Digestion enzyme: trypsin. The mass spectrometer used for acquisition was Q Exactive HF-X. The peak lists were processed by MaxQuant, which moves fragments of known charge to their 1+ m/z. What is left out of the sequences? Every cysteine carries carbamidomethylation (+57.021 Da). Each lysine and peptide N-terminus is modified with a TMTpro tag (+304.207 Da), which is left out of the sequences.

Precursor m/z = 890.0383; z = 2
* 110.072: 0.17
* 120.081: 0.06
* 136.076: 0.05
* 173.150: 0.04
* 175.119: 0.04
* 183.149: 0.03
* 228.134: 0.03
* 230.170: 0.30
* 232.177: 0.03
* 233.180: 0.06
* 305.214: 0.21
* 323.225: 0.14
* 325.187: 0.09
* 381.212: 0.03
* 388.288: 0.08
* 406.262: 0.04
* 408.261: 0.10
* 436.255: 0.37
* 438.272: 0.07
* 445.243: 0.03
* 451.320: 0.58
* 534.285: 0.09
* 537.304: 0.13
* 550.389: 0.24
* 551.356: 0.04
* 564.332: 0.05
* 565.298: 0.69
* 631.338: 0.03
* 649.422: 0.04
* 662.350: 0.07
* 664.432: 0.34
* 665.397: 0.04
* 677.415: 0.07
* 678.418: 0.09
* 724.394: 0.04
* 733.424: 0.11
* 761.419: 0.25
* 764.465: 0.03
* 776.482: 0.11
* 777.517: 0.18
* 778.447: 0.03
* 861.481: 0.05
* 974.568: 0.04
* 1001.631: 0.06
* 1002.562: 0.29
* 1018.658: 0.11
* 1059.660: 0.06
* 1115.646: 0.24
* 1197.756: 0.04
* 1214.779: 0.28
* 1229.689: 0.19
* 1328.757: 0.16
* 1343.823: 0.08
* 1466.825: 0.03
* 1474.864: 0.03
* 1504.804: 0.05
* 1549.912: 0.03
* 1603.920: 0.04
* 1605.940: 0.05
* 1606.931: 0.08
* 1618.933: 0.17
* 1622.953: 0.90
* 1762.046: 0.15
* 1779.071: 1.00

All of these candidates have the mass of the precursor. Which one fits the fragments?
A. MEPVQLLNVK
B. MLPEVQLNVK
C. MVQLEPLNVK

The answer is A, MEPVQLLNVK.

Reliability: secure
Fragment ions:
ion	m/z
int(VQ)	228.134
tag ion	305.214
int(PVQ)	325.187
a1	408.261
b1	436.255
int(PVQL)	438.272
y1	451.320
a2	537.304
y2	550.389
int(PVQLL)	551.356
b2	565.298
b3	662.350
y3	664.432
int(PVQLLN)	665.397
a4	733.424
b4	761.419
y4	777.517
a6	974.568
y6-NH3	1001.631
b6	1002.562
y6	1018.658
b7	1115.646
y8-NH3	1197.756
y8	1214.779
b8	1229.689
b9	1328.757
y9	1343.823
p	1779.071